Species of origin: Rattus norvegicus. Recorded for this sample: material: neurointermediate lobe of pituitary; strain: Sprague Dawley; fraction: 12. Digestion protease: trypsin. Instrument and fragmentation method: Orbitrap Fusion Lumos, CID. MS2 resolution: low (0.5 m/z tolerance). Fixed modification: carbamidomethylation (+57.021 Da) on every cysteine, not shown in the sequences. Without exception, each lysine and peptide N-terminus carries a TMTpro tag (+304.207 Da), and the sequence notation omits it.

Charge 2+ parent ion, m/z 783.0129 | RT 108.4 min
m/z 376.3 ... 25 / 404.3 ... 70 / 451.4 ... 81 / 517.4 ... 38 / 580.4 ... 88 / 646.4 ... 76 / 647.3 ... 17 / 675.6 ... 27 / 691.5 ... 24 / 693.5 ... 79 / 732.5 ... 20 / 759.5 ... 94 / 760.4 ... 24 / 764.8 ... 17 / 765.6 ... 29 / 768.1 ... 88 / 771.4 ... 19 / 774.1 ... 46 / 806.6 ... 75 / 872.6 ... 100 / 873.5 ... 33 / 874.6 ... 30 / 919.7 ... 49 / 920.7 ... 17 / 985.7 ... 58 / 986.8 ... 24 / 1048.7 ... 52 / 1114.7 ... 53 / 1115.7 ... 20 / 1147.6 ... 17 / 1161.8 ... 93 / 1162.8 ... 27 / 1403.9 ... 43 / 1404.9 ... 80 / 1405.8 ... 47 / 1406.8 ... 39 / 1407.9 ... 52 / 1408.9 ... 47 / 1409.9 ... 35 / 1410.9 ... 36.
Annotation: y1 (451.4), y2 (580.4), y3 (693.5), y4 (806.6), y5 (919.7), y6 (1048.7), y7 (1161.8), b1 (404.3), b2 (517.4), b3 (646.4), b4 (759.5), b5 (872.6), b6 (985.7), b7 (1114.7), a1 (376.3), p-H2O 2+ (774.1), b3 iso1 (647.3), b4 iso1 (760.4), b5 iso1 (873.5), y5 iso1 (920.7), b6 iso1 (986.8), b7 iso1 (1115.7), y7 iso1 (1162.8)
ID: VIEILIEK (high); alternatively VLELLLEK (very low)
I/L variants: identical fragment masses.
Formula: C61[13C]14H131N11[15N]4O19
Calculated monoisotopic mass: 1564.0097 Da
Explained intensity: 66%
Backbone bonds with an ion: 7 of 7